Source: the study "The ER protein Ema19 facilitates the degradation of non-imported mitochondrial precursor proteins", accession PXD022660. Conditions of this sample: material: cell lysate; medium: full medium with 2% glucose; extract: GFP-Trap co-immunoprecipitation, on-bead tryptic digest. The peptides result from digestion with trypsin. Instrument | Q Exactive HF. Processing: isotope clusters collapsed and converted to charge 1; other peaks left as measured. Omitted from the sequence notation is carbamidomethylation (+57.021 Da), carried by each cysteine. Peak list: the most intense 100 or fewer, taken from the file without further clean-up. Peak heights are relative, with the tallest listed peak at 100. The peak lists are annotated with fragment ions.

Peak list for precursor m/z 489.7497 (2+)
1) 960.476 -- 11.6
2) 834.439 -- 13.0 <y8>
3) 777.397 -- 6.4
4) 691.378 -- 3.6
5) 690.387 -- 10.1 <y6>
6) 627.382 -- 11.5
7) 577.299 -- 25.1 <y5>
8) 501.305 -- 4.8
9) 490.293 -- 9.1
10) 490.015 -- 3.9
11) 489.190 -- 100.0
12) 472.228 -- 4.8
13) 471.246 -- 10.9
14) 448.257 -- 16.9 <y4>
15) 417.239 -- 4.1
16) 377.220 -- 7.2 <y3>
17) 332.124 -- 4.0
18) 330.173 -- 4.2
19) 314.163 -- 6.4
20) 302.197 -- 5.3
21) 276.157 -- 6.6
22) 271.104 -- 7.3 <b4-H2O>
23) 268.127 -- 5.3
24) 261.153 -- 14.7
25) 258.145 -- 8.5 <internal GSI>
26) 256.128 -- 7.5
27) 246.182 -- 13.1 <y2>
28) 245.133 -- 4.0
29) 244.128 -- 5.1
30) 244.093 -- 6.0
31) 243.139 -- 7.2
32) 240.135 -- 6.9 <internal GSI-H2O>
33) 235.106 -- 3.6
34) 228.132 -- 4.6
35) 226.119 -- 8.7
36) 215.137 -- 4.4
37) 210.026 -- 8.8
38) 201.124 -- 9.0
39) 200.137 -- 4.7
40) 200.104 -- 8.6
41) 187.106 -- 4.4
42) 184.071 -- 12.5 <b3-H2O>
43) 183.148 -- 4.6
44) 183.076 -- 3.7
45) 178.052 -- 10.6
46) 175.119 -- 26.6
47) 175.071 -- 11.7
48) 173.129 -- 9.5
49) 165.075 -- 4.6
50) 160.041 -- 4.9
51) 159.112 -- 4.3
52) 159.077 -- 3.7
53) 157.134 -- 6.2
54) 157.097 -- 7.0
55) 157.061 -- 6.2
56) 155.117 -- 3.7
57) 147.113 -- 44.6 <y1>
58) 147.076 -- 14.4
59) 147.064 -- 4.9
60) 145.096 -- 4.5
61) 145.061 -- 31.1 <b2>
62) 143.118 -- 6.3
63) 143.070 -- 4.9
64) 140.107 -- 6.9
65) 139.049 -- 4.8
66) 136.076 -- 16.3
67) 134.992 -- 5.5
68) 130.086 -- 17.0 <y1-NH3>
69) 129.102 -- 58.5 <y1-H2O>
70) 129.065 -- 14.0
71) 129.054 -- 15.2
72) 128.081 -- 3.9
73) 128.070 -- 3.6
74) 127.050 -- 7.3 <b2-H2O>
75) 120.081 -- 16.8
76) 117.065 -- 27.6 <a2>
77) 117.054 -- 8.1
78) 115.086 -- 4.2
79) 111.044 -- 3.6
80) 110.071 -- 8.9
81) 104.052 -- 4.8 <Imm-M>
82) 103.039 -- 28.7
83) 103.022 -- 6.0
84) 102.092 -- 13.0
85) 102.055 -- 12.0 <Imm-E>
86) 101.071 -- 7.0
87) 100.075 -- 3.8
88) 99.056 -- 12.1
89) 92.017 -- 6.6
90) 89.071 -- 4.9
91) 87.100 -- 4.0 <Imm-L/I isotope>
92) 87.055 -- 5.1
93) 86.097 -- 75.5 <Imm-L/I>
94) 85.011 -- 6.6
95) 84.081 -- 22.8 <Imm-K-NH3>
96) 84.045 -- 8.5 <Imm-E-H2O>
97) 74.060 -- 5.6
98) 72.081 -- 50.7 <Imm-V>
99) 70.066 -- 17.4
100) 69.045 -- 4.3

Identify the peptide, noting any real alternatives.
GSGSIEAMVK
Confidence: high, 99%

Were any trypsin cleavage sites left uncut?
There are none.

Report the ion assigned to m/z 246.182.
m/z 246.182 represents y2, namely the last 2 residues (VK), charge 1+.

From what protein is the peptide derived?
Uncharacterized protein RSN1 (RSN1, Q03516, Saccharomyces cerevisiae), residues 227 to 236.